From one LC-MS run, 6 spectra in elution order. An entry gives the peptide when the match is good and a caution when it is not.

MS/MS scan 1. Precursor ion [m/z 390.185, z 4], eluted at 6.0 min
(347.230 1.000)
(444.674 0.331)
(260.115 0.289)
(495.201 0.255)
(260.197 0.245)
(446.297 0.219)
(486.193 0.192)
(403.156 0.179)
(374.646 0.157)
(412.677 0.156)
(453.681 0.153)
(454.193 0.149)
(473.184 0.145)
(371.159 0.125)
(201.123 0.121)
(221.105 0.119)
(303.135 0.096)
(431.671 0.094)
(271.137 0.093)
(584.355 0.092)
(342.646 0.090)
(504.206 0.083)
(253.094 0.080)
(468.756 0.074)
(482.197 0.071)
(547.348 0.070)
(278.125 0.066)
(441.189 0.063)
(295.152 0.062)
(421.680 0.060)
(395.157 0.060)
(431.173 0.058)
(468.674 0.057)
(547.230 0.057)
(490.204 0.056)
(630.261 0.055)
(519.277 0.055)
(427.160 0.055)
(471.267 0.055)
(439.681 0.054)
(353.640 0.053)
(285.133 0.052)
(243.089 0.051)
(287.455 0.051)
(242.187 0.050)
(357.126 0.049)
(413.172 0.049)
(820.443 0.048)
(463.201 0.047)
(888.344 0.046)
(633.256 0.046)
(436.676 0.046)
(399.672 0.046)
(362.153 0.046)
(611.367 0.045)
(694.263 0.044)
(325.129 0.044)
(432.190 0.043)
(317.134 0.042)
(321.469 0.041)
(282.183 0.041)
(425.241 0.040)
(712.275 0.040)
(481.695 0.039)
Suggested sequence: [Carbamidomethyl]-GHMAM[Oxidation]HDGTTVSLK
Certainty: 40%
Runners-up: [Carbamidomethyl]-GHM[Oxidation]AMHDGTTVSLK - 10%; GH[Carbamidomethyl]MAM[Oxidation]HDGTTVSLK - 10%; GHM[Carbamidomethyl]AM[Oxidation]HDGTTVSLK - 5%; another sequence or form - 35%
Fragment matches (first sequence):
(347.230 1.000) = y3
(444.674 0.331) = none
(260.115 0.289) = none
(495.201 0.255) = none
(260.197 0.245) = y2
(446.297 0.219) = y4
(486.193 0.192) = none
(403.156 0.179) = none
(374.646 0.157) = none
(412.677 0.156) = none
(453.681 0.153) = none
(454.193 0.149) = b4
(473.184 0.145) = none
(371.159 0.125) = none
(201.123 0.121) = none
(221.105 0.119) = none
(303.135 0.096) = none
(431.671 0.094) = none
(271.137 0.093) = none
(584.355 0.092) = none
(342.646 0.090) = none
(504.206 0.083) = none
(253.094 0.080) = none
(468.756 0.074) = none
(482.197 0.071) = none
(547.348 0.070) = y5
(278.125 0.066) = none
(441.189 0.063) = none
(295.152 0.062) = none
(421.680 0.060) = none
(395.157 0.060) = none
(431.173 0.058) = none
(468.674 0.057) = none
(547.230 0.057) = none
(490.204 0.056) = none
(630.261 0.055) = none
(519.277 0.055) = none
(427.160 0.055) = b7^2
(471.267 0.055) = none
(439.681 0.054) = none
(353.640 0.053) = none
(285.133 0.052) = none
(243.089 0.051) = none
(287.455 0.051) = none
(242.187 0.050) = y2-18
(357.126 0.049) = none
(413.172 0.049) = none
(820.443 0.048) = y8
(463.201 0.047) = none
(888.344 0.046) = none
(633.256 0.046) = none
(436.676 0.046) = none
(399.672 0.046) = none
(362.153 0.046) = none
(611.367 0.045) = none
(694.263 0.044) = none
(325.129 0.044) = none
(432.190 0.043) = none
(317.134 0.042) = none
(321.469 0.041) = none
(282.183 0.041) = none
(425.241 0.040) = none
(712.275 0.040) = none
(481.695 0.039) = none

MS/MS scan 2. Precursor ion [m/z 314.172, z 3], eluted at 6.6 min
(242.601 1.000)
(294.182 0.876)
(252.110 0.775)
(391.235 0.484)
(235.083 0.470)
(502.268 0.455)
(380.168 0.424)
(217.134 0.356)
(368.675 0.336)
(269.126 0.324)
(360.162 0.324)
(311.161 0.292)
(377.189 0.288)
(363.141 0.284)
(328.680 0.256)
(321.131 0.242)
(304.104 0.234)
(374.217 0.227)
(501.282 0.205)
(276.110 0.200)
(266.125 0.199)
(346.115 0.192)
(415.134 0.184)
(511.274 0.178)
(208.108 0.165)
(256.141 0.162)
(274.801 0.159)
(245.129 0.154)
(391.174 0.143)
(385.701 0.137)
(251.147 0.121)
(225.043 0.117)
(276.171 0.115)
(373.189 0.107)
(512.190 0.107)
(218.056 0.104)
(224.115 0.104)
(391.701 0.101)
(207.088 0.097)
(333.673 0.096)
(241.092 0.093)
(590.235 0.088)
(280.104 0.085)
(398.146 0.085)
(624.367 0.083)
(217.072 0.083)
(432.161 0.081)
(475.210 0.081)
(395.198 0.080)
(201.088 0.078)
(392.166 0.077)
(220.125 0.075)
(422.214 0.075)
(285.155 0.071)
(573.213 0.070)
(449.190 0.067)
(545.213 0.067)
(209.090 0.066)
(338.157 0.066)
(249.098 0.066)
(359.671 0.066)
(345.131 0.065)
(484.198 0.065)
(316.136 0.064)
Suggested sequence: [Carbamidomethyl]-LNHQPFK
Certainty: 85%
Runners-up: another sequence or form - 15%
PTMs: carbamidomethylation on the N-terminus
Residues whose order the peaks leave open: F6-K7
Fragment matches:
(242.601 1.000) = none
(294.182 0.876) = y2
(252.110 0.775) = none
(391.235 0.484) = y3
(235.083 0.470) = none
(502.268 0.455) = y4-17
(380.168 0.424) = internal-NHQ
(217.134 0.356) = none
(368.675 0.336) = none
(269.126 0.324) = none
(360.162 0.324) = none
(311.161 0.292) = none
(377.189 0.288) = y6-17^2
(363.141 0.284) = none
(328.680 0.256) = y5^2
(321.131 0.242) = none
(304.104 0.234) = none
(374.217 0.227) = none
(501.282 0.205) = y4-18
(276.110 0.200) = none
(266.125 0.199) = none
(346.115 0.192) = none
(415.134 0.184) = none
(511.274 0.178) = none
(208.108 0.165) = none
(256.141 0.162) = none
(274.801 0.159) = none
(245.129 0.154) = none
(391.174 0.143) = none
(385.701 0.137) = y6^2
(251.147 0.121) = none
(225.043 0.117) = none
(276.171 0.115) = y2-18
(373.189 0.107) = internal-QPF
(512.190 0.107) = none
(218.056 0.104) = none
(224.115 0.104) = none
(391.701 0.101) = none
(207.088 0.097) = none
(333.673 0.096) = none
(241.092 0.093) = none
(590.235 0.088) = none
(280.104 0.085) = none
(398.146 0.085) = none
(624.367 0.083) = none
(217.072 0.083) = none
(432.161 0.081) = none
(475.210 0.081) = none
(395.198 0.080) = none
(201.088 0.078) = none
(392.166 0.077) = none
(220.125 0.075) = none
(422.214 0.075) = b3
(285.155 0.071) = b2
(573.213 0.070) = none
(449.190 0.067) = none
(545.213 0.067) = none
(209.090 0.066) = none
(338.157 0.066) = none
(249.098 0.066) = none
(359.671 0.066) = none
(345.131 0.065) = none
(484.198 0.065) = none
(316.136 0.064) = none

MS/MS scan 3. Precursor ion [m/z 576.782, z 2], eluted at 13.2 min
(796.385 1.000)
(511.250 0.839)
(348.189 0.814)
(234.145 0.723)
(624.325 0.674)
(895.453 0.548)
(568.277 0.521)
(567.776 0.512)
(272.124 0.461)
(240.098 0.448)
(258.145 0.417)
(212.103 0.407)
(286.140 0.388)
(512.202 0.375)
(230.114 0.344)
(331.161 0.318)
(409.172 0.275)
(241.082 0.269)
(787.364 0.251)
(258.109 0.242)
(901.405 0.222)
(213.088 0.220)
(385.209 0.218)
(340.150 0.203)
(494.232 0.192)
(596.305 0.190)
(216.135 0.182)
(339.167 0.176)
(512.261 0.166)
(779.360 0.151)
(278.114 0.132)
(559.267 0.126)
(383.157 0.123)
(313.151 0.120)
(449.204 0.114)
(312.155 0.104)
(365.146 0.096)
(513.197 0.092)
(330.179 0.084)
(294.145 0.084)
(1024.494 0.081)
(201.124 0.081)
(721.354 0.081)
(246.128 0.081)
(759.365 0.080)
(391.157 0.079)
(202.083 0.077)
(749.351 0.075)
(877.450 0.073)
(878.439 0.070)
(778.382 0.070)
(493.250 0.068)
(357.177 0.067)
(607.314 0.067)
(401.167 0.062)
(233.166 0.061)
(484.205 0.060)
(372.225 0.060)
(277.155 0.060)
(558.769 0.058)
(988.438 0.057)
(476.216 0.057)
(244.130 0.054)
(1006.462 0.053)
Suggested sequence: QEVD[Carbamidomethyl]LYNSK
Certainty: 75%
Runners-up: another sequence or form - 25%
Fragment matches:
(796.385 1.000) = y6
(511.250 0.839) = y4
(348.189 0.814) = y3
(234.145 0.723) = y2
(624.325 0.674) = none
(895.453 0.548) = y7
(568.277 0.521) = precursor-18^2 iso1
(567.776 0.512) = precursor-18^2
(272.124 0.461) = internal-VD[Carbamidomethyl]
(240.098 0.448) = b2-18
(258.145 0.417) = internal-D[Carbamidomethyl]L-28
(212.103 0.407) = none
(286.140 0.388) = internal-D[Carbamidomethyl]L
(512.202 0.375) = b4-17
(230.114 0.344) = a2
(331.161 0.318) = y3-17
(409.172 0.275) = none
(241.082 0.269) = b2-17
(787.364 0.251) = b6-18
(258.109 0.242) = b2
(901.405 0.222) = b7-18
(213.088 0.220) = none
(385.209 0.218) = internal-VD[Carbamidomethyl]L
(340.150 0.203) = b3-17
(494.232 0.192) = none
(596.305 0.190) = none
(216.135 0.182) = y2-18
(339.167 0.176) = b3-18
(512.261 0.166) = none
(779.360 0.151) = y6-17
(278.114 0.132) = internal-YN
(559.267 0.126) = none
(383.157 0.123) = internal-EVD[Carbamidomethyl]-18
(313.151 0.120) = none
(449.204 0.114) = internal-D[Carbamidomethyl]LY
(312.155 0.104) = none
(365.146 0.096) = internal-YNS
(513.197 0.092) = none
(330.179 0.084) = y3-18
(294.145 0.084) = none
(1024.494 0.081) = y8
(201.124 0.081) = none
(721.354 0.081) = none
(246.128 0.081) = none
(759.365 0.080) = none
(391.157 0.079) = none
(202.083 0.077) = internal-NS
(749.351 0.075) = none
(877.450 0.073) = y7-18
(878.439 0.070) = none
(778.382 0.070) = none
(493.250 0.068) = none
(357.177 0.067) = b3
(607.314 0.067) = y5-17
(401.167 0.062) = internal-EVD[Carbamidomethyl]
(233.166 0.061) = none
(484.205 0.060) = none
(372.225 0.060) = none
(277.155 0.060) = internal-LY
(558.769 0.058) = none
(988.438 0.057) = b8-18
(476.216 0.057) = none
(244.130 0.054) = internal-VD[Carbamidomethyl]-28
(1006.462 0.053) = none

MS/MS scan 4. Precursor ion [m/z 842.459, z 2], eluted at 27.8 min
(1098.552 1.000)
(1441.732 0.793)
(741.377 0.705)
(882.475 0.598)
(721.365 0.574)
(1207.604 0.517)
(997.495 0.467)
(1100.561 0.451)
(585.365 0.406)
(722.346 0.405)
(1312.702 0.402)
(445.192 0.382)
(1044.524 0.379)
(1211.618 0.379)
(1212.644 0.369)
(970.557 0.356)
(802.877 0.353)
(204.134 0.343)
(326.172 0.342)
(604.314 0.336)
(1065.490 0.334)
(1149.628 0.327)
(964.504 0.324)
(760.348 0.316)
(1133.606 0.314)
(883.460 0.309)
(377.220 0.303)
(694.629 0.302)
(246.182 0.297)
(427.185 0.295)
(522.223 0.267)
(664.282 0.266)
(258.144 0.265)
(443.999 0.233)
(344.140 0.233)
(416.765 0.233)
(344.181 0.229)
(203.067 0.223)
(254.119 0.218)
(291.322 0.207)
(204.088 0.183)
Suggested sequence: KIETITDYKDVMVK as its M+1 isotope
Certainty: 99%
Runners-up: none close
PTMs: none
Residues whose order the peaks leave open: K1-I2, K9-D10, V13-K14
Fragment matches:
(1098.552 1.000) = y9
(1441.732 0.793) = y12
(741.377 0.705) = none
(882.475 0.598) = y7
(721.365 0.574) = y12^2
(1207.604 0.517) = b10
(997.495 0.467) = y8
(1100.561 0.451) = none
(585.365 0.406) = b5
(722.346 0.405) = none
(1312.702 0.402) = y11
(445.192 0.382) = none
(1044.524 0.379) = none
(1211.618 0.379) = y10
(1212.644 0.369) = none
(970.557 0.356) = none
(802.877 0.353) = none
(204.134 0.343) = none
(326.172 0.342) = internal-IET-18
(604.314 0.336) = b10^2
(1065.490 0.334) = none
(1149.628 0.327) = none
(964.504 0.324) = b8
(760.348 0.316) = none
(1133.606 0.314) = none
(883.460 0.309) = none
(377.220 0.303) = y3
(694.629 0.302) = none
(246.182 0.297) = y2
(427.185 0.295) = none
(522.223 0.267) = internal-DYKD
(664.282 0.266) = none
(258.144 0.265) = none
(443.999 0.233) = none
(344.140 0.233) = none
(416.765 0.233) = none
(344.181 0.229) = internal-IET
(203.067 0.223) = none
(254.119 0.218) = none
(291.322 0.207) = none
(204.088 0.183) = none

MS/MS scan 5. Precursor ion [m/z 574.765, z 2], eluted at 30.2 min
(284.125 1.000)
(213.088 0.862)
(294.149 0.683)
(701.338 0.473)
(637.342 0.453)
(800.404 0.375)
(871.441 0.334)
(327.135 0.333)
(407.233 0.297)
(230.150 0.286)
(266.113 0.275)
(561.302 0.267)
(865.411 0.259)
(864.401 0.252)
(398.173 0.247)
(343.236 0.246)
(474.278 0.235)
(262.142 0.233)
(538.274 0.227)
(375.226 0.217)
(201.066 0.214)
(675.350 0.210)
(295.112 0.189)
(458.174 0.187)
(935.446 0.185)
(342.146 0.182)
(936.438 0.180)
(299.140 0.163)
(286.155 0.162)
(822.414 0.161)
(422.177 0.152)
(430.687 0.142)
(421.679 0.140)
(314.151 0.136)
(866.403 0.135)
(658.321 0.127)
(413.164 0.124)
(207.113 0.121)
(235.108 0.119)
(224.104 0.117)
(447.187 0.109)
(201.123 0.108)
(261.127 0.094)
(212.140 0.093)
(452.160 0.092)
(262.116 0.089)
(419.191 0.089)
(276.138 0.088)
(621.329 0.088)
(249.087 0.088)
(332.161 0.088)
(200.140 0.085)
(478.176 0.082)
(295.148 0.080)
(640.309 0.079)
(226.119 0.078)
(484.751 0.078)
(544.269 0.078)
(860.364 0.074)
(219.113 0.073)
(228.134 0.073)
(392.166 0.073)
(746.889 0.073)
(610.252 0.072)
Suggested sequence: DPAYYMIM[Oxidation]K as its M+1 isotope
Certainty: 99%
Runners-up: none close
PTMs: oxidation on M8
Residues whose order the peaks leave open: D1-P2, M8-K9
Fragment matches:
(284.125 1.000) = b3
(213.088 0.862) = b2
(294.149 0.683) = y2
(701.338 0.473) = y5
(637.342 0.453) = y5-64
(800.404 0.375) = y6-64
(871.441 0.334) = y7-64
(327.135 0.333) = none
(407.233 0.297) = y3
(230.150 0.286) = y2-64
(266.113 0.275) = b3-18
(561.302 0.267) = none
(865.411 0.259) = y6 iso1
(864.401 0.252) = y6
(398.173 0.247) = internal-AYY
(343.236 0.246) = y3-64
(474.278 0.235) = y4-64
(262.142 0.233) = none
(538.274 0.227) = y4
(375.226 0.217) = none
(201.066 0.214) = none
(675.350 0.210) = none
(295.112 0.189) = none
(458.174 0.187) = internal-YYM
(935.446 0.185) = y7
(342.146 0.182) = none
(936.438 0.180) = none
(299.140 0.163) = none
(286.155 0.162) = none
(822.414 0.161) = none
(422.177 0.152) = none
(430.687 0.142) = none
(421.679 0.140) = none
(314.151 0.136) = none
(866.403 0.135) = none
(658.321 0.127) = none
(413.164 0.124) = none
(207.113 0.121) = none
(235.108 0.119) = none
(224.104 0.117) = none
(447.187 0.109) = b4
(201.123 0.108) = none
(261.127 0.094) = y4-17^2
(212.140 0.093) = none
(452.160 0.092) = none
(262.116 0.089) = none
(419.191 0.089) = a4
(276.138 0.088) = y2-18
(621.329 0.088) = none
(249.087 0.088) = none
(332.161 0.088) = internal-PAY
(200.140 0.085) = none
(478.176 0.082) = none
(295.148 0.080) = none
(640.309 0.079) = none
(226.119 0.078) = none
(484.751 0.078) = none
(544.269 0.078) = none
(860.364 0.074) = none
(219.113 0.073) = none
(228.134 0.073) = none
(392.166 0.073) = internal-MIM[Oxidation]
(746.889 0.073) = none
(610.252 0.072) = b5

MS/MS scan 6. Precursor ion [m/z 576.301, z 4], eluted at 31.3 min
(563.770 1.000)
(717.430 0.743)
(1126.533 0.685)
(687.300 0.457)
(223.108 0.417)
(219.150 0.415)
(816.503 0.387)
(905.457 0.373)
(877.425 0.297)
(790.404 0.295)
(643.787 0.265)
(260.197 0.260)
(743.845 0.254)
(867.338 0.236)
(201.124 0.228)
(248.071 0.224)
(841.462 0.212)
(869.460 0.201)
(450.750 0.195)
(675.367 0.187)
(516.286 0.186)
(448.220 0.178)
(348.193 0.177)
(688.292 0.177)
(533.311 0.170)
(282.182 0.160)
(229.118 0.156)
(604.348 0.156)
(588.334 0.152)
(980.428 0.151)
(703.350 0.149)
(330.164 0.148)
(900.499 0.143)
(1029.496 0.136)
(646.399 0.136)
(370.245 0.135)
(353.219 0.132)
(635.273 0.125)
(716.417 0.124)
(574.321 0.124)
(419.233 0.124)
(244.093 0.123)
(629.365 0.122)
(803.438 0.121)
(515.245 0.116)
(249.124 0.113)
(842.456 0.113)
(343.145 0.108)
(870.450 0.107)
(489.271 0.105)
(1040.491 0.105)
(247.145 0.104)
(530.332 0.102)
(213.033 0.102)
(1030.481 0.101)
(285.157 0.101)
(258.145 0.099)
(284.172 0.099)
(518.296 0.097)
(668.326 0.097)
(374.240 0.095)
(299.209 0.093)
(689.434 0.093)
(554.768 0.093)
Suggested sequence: IK[Carbamidomethyl]AYLAVISC[Carbamidomethyl]PC[Carbamidomethyl]GHTANEIK
Certainty: 45%
Runners-up: [Carbamidomethyl]-IKAYLAVISC[Carbamidomethyl]PC[Carbamidomethyl]GHTANEIK - 30%; another sequence or form - 25%
Fragment matches (first sequence):
(563.770 1.000) = y10^2
(717.430 0.743) = b6
(1126.533 0.685) = y10
(687.300 0.457) = y12^2
(223.108 0.417) = none
(219.150 0.415) = none
(816.503 0.387) = b7
(905.457 0.373) = none
(877.425 0.297) = none
(790.404 0.295) = none
(643.787 0.265) = y11^2
(260.197 0.260) = y2
(743.845 0.254) = y13^2
(867.338 0.236) = none
(201.124 0.228) = internal-IS
(248.071 0.224) = internal-SC[Carbamidomethyl]
(841.462 0.212) = none
(869.460 0.201) = y8
(450.750 0.195) = none
(675.367 0.187) = y6
(516.286 0.186) = b4-17
(448.220 0.178) = none
(348.193 0.177) = internal-AYL
(688.292 0.177) = none
(533.311 0.170) = b4
(282.182 0.160) = b2-17
(229.118 0.156) = none
(604.348 0.156) = none
(588.334 0.152) = none
(980.428 0.151) = none
(703.350 0.149) = none
(330.164 0.148) = none
(900.499 0.143) = none
(1029.496 0.136) = none
(646.399 0.136) = b5
(370.245 0.135) = b3
(353.219 0.132) = b3-17
(635.273 0.125) = y11-17^2
(716.417 0.124) = none
(574.321 0.124) = y5
(419.233 0.124) = internal-AYLA
(244.093 0.123) = internal-NE
(629.365 0.122) = b5-17
(803.438 0.121) = none
(515.245 0.116) = y9^2
(249.124 0.113) = none
(842.456 0.113) = none
(343.145 0.108) = none
(870.450 0.107) = none
(489.271 0.105) = none
(1040.491 0.105) = none
(247.145 0.104) = none
(530.332 0.102) = none
(213.033 0.102) = none
(1030.481 0.101) = none
(285.157 0.101) = none
(258.145 0.099) = none
(284.172 0.099) = none
(518.296 0.097) = none
(668.326 0.097) = none
(374.240 0.095) = none
(299.209 0.093) = b2
(689.434 0.093) = a6
(554.768 0.093) = y10-18^2

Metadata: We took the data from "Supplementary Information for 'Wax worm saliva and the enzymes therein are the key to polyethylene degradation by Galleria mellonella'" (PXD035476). The sample was obtained from Galleria mellonella. Saliva diluted in Tris-Cl/NaCl/DTT/glycerol buffer; tryptic peptides separated on Easy-nLC 1000 with PepMap C18 (15 cm), 60 min gradient; Q Exactive HF, data-dependent top-15 HCD, positive mode; Sequest/Proteome Discoverer search. Proteins were digested with trypsin. MS/MS acquired on Q Exactive HF.